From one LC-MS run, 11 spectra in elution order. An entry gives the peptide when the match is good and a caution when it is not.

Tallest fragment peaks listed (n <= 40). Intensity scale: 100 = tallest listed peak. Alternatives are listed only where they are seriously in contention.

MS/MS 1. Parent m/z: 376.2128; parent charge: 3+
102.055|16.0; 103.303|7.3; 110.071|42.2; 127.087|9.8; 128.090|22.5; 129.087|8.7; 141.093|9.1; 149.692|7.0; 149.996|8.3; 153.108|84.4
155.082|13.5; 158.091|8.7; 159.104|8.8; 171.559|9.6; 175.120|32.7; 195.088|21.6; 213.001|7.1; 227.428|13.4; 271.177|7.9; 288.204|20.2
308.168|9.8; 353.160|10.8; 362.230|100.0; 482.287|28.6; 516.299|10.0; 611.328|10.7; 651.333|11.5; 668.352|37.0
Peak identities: y1+ 175.120; y2+ 288.204; y4+ 482.287; y5+ 611.328; y6+ 668.352; b1+ 362.230; y1-NH3+ 158.091; y2-NH3+ 271.177; y6-NH3+ 651.333; PG-CO internal 127.087; PG internal 155.082; GH internal 195.088; immonium E 102.055; immonium H 110.071
Peptide: [iTRAQ8plex]-GPGEGHLR (confidence 0.95)
Species: Capra hircus | Observed mass: 1125.617 Da

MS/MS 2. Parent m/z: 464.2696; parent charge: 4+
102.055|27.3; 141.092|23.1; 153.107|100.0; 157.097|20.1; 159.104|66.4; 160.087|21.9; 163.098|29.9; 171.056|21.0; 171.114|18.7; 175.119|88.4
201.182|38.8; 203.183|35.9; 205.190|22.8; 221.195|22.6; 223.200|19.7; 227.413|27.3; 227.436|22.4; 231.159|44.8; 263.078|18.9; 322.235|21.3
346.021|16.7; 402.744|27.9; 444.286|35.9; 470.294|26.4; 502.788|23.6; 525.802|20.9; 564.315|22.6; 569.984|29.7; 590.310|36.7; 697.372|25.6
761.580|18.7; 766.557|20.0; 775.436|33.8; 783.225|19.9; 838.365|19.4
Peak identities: y1+ 175.119; y6++ 525.802; y7++ 590.310; y9++ 697.372; b1++ 231.159; b4++ 402.744; b6++ 502.788; immonium E 102.055
Peptide: [iTRAQ8plex]-RITEAEK[iTRAQ8plex]NER (confidence 0.65) or another sequence or form (confidence 0.35)
Observed mass: 1853.049 Da

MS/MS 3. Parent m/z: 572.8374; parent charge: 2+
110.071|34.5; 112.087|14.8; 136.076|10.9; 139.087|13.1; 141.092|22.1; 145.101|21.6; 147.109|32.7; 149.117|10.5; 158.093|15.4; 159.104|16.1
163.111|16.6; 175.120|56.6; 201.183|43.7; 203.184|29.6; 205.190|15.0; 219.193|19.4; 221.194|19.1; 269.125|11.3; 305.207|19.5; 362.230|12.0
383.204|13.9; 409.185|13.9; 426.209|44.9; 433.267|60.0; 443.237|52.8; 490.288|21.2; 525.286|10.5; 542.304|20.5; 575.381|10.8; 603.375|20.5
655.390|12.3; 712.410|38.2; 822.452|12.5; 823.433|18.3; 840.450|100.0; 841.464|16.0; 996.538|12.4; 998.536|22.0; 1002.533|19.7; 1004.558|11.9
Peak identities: y1+ 175.120; y4+ 443.237; y5+ 542.304; y6+ 655.390; y7+ 712.410; b1+ 433.267; b2+ 490.288; b3+ 603.375; y1-NH3+ 158.093; y4-NH3+ 426.209; y5-NH3+ 525.286; a3+ 575.381; PGN internal 269.125; immonium R-NH3 112.087
Peptide: [iTRAQ8plex]-QGIVPGNR (confidence 0.80) or another sequence or form (confidence 0.20)
Observed mass: 1143.660 Da

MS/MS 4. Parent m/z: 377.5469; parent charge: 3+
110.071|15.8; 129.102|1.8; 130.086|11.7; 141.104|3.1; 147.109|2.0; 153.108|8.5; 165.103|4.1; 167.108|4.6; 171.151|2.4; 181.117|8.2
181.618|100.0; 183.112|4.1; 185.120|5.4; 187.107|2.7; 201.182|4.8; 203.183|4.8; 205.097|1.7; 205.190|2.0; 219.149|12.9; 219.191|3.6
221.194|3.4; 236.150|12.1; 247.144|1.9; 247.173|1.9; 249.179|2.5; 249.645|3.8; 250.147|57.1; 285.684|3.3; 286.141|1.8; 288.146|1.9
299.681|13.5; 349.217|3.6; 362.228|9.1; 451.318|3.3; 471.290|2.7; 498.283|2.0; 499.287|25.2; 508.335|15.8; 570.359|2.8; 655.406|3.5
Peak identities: nothing assigned
Peptide: not identified
Observed mass: 1129.619 Da

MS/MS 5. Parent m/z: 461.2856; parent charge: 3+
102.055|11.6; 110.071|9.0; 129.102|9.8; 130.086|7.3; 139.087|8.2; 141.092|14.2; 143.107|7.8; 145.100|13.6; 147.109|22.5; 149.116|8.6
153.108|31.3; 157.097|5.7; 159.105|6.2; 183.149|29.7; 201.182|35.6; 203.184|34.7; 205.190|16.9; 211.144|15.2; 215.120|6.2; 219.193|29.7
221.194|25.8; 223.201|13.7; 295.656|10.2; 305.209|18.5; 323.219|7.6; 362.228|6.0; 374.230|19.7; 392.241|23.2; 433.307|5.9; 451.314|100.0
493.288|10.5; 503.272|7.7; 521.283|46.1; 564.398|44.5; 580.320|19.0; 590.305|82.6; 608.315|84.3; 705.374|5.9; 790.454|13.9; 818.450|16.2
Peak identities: y1+ 451.314; y2+ 564.398; b1+ 392.241; b2+ 521.283; b3+ 608.315; b4+ 705.374; b5+ 818.450; y1-H2O+ 433.307; b2-H2O+ 503.272; b3-H2O+ 590.305; a2+ 493.288; a3+ 580.320; a5+ 790.454; PL-CO internal 183.149; PL internal 211.144; immonium E 102.055; tag ion 305.209
Peptide: [iTRAQ8plex]-SESPLIK[iTRAQ8plex] (confidence 0.90)
Observed mass: 1380.835 Da

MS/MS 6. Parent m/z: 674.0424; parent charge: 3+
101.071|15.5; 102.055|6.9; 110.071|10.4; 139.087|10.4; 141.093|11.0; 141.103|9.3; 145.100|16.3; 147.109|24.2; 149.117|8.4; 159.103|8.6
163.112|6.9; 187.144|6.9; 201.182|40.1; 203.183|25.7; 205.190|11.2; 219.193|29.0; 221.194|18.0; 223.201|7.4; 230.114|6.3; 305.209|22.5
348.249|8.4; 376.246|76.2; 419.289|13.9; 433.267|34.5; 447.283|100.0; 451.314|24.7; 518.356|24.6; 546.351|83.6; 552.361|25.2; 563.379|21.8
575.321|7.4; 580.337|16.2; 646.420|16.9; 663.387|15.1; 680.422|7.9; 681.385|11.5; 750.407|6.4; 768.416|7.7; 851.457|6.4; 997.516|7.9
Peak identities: y1+ 451.314; y2+ 552.361; y3+ 680.422; b1+ 433.267; b2+ 580.337; b3+ 681.385; b4+ 768.416; b6+ 997.516; y3-NH3+ 663.387; b4-H2O+ 750.407; b5-H2O+ 851.457; immonium Q 101.071; immonium E 102.055; tag ion 305.209
Peptide: [iTRAQ8plex]-QFTSTQETLQTK[iTRAQ8plex] (confidence 0.99)
Observed mass: 2019.105 Da

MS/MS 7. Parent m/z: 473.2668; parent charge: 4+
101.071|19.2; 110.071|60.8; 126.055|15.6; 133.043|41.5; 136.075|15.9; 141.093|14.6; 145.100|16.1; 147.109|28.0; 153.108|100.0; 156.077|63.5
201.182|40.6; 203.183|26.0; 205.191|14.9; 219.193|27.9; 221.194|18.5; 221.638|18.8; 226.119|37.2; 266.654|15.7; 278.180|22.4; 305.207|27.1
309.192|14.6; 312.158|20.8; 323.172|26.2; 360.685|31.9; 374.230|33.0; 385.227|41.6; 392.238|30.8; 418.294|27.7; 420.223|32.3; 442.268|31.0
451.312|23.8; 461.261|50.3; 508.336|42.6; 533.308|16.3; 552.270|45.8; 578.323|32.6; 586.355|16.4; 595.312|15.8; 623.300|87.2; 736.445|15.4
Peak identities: y1+ 451.312; y2+ 508.336; b1+ 392.238; b2+ 552.270; b3+ 623.300; a3+ 595.312; immonium Q 101.071; immonium C(cam) 133.043; tag ion 305.207
Peptide: [iTRAQ8plex]-SC[Carbamidomethyl]APPPQLLNGK[iTRAQ8plex] (confidence 0.40) or another sequence or form (confidence 0.60)
Observed mass: 1889.038 Da

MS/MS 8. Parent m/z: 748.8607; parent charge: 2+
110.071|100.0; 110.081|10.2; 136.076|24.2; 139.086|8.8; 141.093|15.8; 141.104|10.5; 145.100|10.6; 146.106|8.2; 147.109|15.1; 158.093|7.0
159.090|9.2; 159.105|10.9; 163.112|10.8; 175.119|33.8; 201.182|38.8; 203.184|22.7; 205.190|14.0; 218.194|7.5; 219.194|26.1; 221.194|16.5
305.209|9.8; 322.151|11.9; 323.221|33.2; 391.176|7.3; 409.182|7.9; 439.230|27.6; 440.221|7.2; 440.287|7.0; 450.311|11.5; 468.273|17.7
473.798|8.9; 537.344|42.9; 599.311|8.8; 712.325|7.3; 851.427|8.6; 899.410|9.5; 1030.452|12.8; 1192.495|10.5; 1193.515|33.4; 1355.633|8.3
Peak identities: y1+ 175.119; y3+ 439.230; y6+ 712.325; b1+ 468.273; b2+ 599.311; y1-NH3+ 158.093; immonium Y 136.076; immonium W 159.090
Peptide: [iTRAQ8plex]-YMWGTDTYR (confidence 0.75) or another sequence or form (confidence 0.25)
Observed mass: 1495.707 Da

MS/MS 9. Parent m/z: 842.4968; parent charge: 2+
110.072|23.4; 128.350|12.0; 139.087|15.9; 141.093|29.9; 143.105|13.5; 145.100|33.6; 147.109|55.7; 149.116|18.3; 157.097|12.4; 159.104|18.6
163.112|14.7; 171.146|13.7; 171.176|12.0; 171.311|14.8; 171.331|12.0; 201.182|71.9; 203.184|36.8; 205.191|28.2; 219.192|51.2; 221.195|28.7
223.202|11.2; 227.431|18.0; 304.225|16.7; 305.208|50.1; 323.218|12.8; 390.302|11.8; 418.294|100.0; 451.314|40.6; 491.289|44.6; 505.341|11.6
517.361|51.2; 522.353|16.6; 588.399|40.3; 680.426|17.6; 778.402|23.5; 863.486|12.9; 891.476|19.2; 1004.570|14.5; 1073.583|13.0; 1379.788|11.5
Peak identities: y1+ 451.314; y2+ 522.353; y4+ 680.426; b1+ 491.289; b4+ 778.402; b5+ 891.476; b6+ 1004.570; b7-H2O+ 1073.583; a5+ 863.486
Peptide: [iTRAQ8plex]-WTEGLISAAK[iTRAQ8plex] (confidence 0.90)
Species: Capra hircus | Observed mass: 1682.979 Da

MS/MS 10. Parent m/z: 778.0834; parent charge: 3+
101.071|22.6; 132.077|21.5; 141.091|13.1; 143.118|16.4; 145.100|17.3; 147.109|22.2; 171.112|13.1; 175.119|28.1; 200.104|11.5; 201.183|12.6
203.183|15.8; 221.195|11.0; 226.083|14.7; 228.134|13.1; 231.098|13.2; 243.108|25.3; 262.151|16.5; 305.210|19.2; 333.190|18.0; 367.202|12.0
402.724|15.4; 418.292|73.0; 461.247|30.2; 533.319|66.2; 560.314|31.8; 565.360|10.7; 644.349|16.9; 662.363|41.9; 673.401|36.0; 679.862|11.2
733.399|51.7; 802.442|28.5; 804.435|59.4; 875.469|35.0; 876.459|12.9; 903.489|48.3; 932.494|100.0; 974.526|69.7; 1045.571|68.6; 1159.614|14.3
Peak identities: b1+ 418.292; b2+ 533.319; b3+ 662.363; b4+ 733.399; b5+ 804.435; b6+ 932.494; b3-H2O+ 644.349; immonium Q 101.071; tag ion 305.210
Peptide: [iTRAQ8plex]-LDEAAQRLEC[Carbamidomethyl]LYDK[iTRAQ8plex] (confidence 0.70) or another sequence or form (confidence 0.30)
Observed mass: 2331.228 Da

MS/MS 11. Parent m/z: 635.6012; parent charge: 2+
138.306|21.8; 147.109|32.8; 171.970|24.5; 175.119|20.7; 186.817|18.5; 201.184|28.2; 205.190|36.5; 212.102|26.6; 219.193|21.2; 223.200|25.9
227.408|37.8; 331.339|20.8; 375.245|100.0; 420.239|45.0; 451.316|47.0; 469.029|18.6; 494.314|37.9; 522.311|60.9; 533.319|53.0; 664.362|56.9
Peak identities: nothing assigned
Peptide: no peptide assigned
Observed mass: 1269.188 Da

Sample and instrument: The sample is from Capra hircus. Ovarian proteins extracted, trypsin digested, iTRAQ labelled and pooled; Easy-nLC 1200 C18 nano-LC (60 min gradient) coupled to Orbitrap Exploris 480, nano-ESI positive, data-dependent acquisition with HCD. Sample details: strain: Anhui white goat; material: ovary; itraq mix: prepubertal and pubertal ovaries. The enzyme used for digestion was trypsin.